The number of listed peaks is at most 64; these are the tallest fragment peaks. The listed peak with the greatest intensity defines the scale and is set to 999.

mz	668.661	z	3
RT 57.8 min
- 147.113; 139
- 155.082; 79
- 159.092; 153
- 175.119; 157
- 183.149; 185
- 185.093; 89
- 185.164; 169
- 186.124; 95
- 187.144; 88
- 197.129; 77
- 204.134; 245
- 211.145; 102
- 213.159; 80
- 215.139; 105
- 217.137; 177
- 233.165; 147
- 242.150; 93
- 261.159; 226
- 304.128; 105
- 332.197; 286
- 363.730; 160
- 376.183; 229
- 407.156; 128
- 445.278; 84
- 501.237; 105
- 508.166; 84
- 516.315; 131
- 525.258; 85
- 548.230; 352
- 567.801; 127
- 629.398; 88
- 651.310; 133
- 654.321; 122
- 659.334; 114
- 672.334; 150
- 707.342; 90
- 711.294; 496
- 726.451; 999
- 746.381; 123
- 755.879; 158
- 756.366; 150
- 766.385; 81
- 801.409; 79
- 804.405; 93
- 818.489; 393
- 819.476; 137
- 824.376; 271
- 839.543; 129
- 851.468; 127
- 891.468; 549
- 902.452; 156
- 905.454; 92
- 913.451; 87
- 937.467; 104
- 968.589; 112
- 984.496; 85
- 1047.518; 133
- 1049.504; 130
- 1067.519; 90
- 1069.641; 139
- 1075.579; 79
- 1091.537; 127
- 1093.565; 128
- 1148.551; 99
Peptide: IGKFDANYGTLLYGDGN[Deamidated]GK (confidence 90%)
Modifications: deamidation on N17; Elemental formula: C90H134N22O30; Calculated mass: 2002.9636 Da; Intensity explained: 23%; Backbone bonds with an ion: 8 of 18; Residues the ladder does not order: I1-N7, Y8-T10, G14-D15, G16-N17
Assigned peaks:
m/z 147.11: y1
m/z 186.12: y2-H2O
m/z 204.13: y2
m/z 376.18: y4
m/z 525.26: b10-H2O++
m/z 548.23: y6
m/z 711.29: y7
m/z 746.38: b7
m/z 824.38: y8
m/z 937.47: y9
m/z 1049.50: b10-H2O
m/z 1067.52: b10

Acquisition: Source species: Maribacter sp. MAR_2009_72. Experimental condition: strain: MAR_2009_72 (DSM 29384); material: cells; medium: HaHa_100V with 0.3 g/L casamino acids; treatment: galactose; dose: 2 g/L; time: harvest at OD600 0.25. Cleavage enzyme: trypsin. MS/MS on Q Exactive HF, fragmentation by HCD.